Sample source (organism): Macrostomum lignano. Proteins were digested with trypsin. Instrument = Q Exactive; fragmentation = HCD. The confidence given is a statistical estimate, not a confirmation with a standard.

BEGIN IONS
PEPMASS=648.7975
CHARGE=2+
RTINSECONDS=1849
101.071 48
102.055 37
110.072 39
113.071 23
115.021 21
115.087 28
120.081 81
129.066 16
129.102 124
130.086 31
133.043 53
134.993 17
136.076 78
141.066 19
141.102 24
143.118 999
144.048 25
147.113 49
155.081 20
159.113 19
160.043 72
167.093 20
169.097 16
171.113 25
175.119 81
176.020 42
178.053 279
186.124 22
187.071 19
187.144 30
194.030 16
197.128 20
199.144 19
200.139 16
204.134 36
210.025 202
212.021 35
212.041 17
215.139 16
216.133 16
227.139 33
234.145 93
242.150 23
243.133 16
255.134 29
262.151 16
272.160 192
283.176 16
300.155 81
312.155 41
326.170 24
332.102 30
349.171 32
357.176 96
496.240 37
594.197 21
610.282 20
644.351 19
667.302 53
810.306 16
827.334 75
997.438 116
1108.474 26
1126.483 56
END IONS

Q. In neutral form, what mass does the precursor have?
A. It is 1295.580 Da, since (m/z − 1.00728) × 2 gives that value.

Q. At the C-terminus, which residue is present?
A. Residue: lysine (K).

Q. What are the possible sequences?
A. [+57.0215]-IEGLC[+57.0215]GNFDSK
ID confidence: probable
Other possibilities: nothing close

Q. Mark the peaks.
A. 102.055 -> immonium E, 120.081 -> immonium F, 129.102 -> y1-H2O+, 130.086 -> y1-NH3+, 133.043 -> immonium C(cam), 143.118 -> a1+, 147.113 -> y1+, 171.113 -> b1+, 187.071 -> int(EG), 216.133 -> y2-H2O+, 234.145 -> y2+, 272.160 -> a2+, 300.155 -> b2+, 332.102 -> int(C[+57.0215]GN), 349.171 -> y3+, 357.176 -> b3+, 496.240 -> y4+, 610.282 -> y5+, 667.302 -> y6+, 810.306 -> y7-NH3+, 827.334 -> y7+, 997.438 -> y9+, 1108.474 -> y10-H2O+, 1126.483 -> y10+

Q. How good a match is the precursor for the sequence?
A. Theoretical m/z = 648.7981, thus error = -0.9 ppm.